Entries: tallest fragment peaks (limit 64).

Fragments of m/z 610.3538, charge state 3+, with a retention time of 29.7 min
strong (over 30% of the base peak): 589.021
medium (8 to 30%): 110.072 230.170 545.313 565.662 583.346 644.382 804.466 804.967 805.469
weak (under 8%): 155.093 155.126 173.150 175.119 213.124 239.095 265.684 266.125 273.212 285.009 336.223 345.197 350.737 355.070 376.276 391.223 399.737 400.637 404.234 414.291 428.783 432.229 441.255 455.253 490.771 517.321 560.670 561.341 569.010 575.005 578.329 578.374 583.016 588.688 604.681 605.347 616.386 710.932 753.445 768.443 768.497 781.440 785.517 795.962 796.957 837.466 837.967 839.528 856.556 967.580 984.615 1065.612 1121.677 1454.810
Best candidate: (+229.16)-DSIVHQAGM(+15.99)LK(+229.16)R - 0.99
Elemental formula: C73[13C]8H139N21[15N]2O22S
Monoisotopic mass: 1828.0395 Da
Cleavages seen: 8 of 11
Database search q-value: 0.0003
Stretches of unproven order: G8-K11
Explained peaks: 175.119: y(1), 345.197: b(1), 432.229: b(2), 545.313: b(3), 644.382: b(4), 781.440: b(5), 391.223: b(5)++, 455.253: b(6)++, 490.771: b(7)++, 785.517: y(5)-CH4SO, 856.556: y(6)-CH4SO, 984.615: y(7)-CH4SO, 1121.677: y(8)-CH4SO, 404.234: a(2), 517.321: a(3), 616.386: a(4), 753.445: a(5), 589.021: prec-CH4SO+++, 604.681: prec-NH3+++, 110.072: imm H, 230.170: cleaved tag

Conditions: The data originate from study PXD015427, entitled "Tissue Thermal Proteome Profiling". Organism(s): Rattus norvegicus. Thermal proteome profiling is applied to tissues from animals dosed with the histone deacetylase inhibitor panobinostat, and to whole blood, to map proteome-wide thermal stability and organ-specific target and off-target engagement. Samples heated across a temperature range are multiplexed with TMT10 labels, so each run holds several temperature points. Proteins were cut into peptides with trypsin. MS2 spectra: HCD, acquired on Q Exactive.